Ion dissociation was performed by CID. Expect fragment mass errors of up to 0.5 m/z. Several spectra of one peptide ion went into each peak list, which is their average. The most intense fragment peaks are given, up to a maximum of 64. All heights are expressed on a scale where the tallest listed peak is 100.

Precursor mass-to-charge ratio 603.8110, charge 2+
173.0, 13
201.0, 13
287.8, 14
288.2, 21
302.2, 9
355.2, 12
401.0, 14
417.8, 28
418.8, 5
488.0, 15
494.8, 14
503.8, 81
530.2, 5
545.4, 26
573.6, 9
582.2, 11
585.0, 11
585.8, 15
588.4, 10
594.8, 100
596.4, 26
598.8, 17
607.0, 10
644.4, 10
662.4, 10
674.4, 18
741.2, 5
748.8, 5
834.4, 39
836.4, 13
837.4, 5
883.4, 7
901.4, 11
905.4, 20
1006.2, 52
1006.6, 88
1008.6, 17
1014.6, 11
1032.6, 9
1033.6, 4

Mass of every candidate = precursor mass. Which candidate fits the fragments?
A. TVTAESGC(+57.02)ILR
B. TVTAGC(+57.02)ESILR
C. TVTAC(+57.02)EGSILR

Candidate C, TVTAC(+57.02)EGSILR. Matched b and y ion counts: 10 for A, 11 for B and 14 for C.

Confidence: confident, 99%
Matched peaks:
y2+: 288.2
y3+: 401.0
y5+: 545.4
y6+: 674.4
y7+: 834.4
y7++: 417.8
y8+: 905.4
y9+: 1006.6
y9++: 503.8
b2+: 201.0
b3+: 302.2
b6+: 662.4
b10+: 1032.6
b4-H2O+: 355.2
b9-H2O+: 901.4
a2+: 173.0
precursor-H2O++: 594.8
b10+ isotope: 1033.6